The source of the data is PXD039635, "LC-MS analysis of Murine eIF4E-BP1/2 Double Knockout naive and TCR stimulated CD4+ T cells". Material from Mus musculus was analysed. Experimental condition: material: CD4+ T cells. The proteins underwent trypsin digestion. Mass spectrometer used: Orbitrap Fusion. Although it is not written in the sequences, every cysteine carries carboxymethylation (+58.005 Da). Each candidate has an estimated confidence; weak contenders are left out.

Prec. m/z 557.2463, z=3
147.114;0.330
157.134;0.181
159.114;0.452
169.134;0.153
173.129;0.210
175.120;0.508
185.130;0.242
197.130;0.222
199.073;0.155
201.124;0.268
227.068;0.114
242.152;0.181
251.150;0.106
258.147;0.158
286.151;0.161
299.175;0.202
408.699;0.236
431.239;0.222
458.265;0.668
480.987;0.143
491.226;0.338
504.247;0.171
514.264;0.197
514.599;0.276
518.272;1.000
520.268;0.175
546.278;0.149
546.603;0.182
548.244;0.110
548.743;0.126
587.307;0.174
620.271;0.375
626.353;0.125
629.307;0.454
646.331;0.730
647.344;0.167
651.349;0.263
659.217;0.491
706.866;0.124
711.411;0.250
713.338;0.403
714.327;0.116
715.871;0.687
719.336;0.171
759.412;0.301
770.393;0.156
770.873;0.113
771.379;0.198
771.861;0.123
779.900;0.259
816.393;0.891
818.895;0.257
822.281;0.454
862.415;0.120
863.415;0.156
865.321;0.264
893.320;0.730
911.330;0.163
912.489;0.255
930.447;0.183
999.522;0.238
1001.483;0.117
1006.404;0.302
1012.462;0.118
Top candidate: EDCDRYALQSQQR (confidence 99%)
Monoisotopic mass: 1668.7162 Da
Backbone bonds with an ion: 6 of 12
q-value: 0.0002
Neutral mass: 1668.717 Da
What each peak is: y1+ 175.120, b2-H2O+ 227.068, y2-NH3+ 286.151, y3+ 431.239, y4+ 518.272, y5-NH3+ 629.307, y5+ 646.331, b5-H2O+ 659.217, y11++ 713.338, y6+ 759.412, b6-H2O+ 822.281, b7-H2O+ 893.320, b7+ 911.330, b8-H2O+ 1006.404
Further peaks fit a co-eluting peptide: LSGGSPGVPVDK/2 at m/z 556.80, with y1+ 147.114, b2+ 201.124, b3+ 258.147, y4+ 458.265, y7+ 711.411, y10+ 912.489, y11+ 999.522